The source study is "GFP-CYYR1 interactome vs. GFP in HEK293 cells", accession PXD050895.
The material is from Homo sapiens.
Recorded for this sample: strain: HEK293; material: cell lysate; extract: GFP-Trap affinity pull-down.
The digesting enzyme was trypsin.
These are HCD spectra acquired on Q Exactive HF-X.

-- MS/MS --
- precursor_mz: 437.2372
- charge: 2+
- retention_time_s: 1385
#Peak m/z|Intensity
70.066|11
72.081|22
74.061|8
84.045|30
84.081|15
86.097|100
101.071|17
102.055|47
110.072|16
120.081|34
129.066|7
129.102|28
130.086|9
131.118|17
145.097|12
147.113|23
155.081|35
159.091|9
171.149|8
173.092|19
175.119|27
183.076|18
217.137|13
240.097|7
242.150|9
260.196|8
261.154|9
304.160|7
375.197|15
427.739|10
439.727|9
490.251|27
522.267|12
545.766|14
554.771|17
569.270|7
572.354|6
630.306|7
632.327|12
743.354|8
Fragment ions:
imm. E-H2O	84.05
imm. K-NH3	84.08
imm. L/I	86.10
imm. Q	101.07
imm. E	102.06
y1-H2O	129.10
y1-NH3	130.09
y1	147.11
b2	242.15
y2	261.15
y5	632.33
y6-NH3	743.35
Leading candidate: LQEELNK
Match confidence: probable
Mods: none; Molecular formula: C37H64N10O14; Precursor mass error: -0.6 ppm; Explained intensity: 43%; Bond coverage: 3 of 6